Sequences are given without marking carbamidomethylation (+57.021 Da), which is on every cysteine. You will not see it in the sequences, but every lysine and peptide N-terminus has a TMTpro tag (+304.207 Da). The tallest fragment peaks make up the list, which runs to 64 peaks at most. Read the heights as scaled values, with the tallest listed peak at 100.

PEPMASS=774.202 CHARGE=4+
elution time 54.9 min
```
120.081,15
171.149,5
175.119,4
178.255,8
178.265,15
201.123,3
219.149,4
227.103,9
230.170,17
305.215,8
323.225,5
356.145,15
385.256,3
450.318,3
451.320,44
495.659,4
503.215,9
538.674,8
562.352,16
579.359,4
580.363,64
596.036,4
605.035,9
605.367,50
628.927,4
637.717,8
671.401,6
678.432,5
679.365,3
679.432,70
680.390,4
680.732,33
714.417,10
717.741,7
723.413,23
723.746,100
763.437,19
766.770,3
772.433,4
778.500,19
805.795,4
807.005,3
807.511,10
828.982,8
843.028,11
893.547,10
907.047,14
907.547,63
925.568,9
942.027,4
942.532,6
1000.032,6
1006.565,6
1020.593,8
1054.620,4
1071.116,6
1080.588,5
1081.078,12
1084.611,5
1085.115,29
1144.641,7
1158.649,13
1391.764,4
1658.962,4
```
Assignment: SKKVEEAEPEEFVVEK 0.99
Molecular formula: C115[13C]28H233N23[15N]8O42
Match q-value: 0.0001
Taxon: Mus musculus
Measured neutral mass: 3092.779 Da
Stretches of unproven order: S1-K3, V4-E5
Annotation:
imm F: 120.081
EP internal: 227.103
intact tag: 305.215
EPE internal: 356.145
y1: 451.320
b5^3: 495.659
PEEF internal: 503.215
b6^3: 538.674
b7^3: 562.352
y2: 580.363
b8^3: 605.367
b3^2: 628.927
b9^3: 637.717
y3: 679.432
b10^3: 680.732
b11^3: 723.746
y4: 778.500
b13^3: 805.795
b6^2: 807.511
b7^2: 843.028
b8^2: 907.547
y5: 925.568
b10^2: 1020.593
y6: 1054.620
b11^2: 1085.115
b12^2: 1158.649

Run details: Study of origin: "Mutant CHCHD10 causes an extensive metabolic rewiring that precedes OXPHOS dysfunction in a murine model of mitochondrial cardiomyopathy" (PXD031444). Species of origin: Mus musculus. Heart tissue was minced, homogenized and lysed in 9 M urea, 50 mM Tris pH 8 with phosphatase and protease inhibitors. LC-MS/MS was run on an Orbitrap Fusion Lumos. The sample: material: heart. Proteolysis was carried out with trypsin. The fragmentation method was HCD, and the measurements were made on Orbitrap Fusion Lumos.